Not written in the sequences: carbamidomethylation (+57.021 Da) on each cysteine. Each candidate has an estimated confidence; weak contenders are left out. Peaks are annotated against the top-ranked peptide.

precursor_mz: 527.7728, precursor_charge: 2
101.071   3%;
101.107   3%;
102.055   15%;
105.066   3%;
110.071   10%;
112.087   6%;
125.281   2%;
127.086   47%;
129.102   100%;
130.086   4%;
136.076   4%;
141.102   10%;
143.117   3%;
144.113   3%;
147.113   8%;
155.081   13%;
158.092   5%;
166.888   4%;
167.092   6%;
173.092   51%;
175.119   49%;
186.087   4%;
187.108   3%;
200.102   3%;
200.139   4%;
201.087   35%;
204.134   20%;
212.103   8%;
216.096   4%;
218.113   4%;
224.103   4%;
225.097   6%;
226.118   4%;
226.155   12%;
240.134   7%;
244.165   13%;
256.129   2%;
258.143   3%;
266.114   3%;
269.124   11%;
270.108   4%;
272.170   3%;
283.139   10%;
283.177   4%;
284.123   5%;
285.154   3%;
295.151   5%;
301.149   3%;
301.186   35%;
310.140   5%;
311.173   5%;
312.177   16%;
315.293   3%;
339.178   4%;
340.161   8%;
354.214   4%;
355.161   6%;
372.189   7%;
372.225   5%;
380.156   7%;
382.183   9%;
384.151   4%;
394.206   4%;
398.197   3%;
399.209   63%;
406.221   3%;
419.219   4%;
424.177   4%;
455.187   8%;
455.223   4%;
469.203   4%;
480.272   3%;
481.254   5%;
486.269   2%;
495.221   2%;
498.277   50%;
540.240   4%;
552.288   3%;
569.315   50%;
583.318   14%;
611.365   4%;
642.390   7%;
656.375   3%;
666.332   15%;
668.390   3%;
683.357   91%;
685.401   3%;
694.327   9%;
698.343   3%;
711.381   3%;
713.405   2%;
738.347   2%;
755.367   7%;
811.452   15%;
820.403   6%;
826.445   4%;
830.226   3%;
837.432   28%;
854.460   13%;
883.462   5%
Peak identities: y1 175.119; y2 312.177; y3 399.209; y4 498.277; y5 569.315; y6 683.357; y7 811.452; b3 372.189; y1-NH3 158.092; y2-NH3 295.151; y3-NH3 382.183; y4-H2O 480.272; y4-NH3 481.254; y5-NH3 552.288; y6-NH3 666.332; b3-NH3 355.161; b4-NH3 469.203; b5-NH3 540.240; a2 216.096; int AVS-H2O 240.134; int AVS 258.143; int NAV 285.154; immonium K 101.107; immonium E 102.055; immonium H 110.071; immonium R-NH3 112.087
Proposed peptide: [Carbamyl]-AEKNAVSHR
Estimated confidence: 75%
Next best: AEK[Carbamyl]NAVSHR (25%)
Protein: Inosine triphosphate pyrophosphatase (ITPA, Q9BY32)
Observed mass: 1053.531 Da

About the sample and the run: The biological material was derived from Homo sapiens. Conditions of this sample: clinical group: histologically normal; time: adult; material: CD4+ T cells; extract: SDS-PAGE gel protein fractionation; method: gel fractionation, LTQ Orbitrap Velos; fraction: 14. Digestion: trypsin. Frag. method: HCD.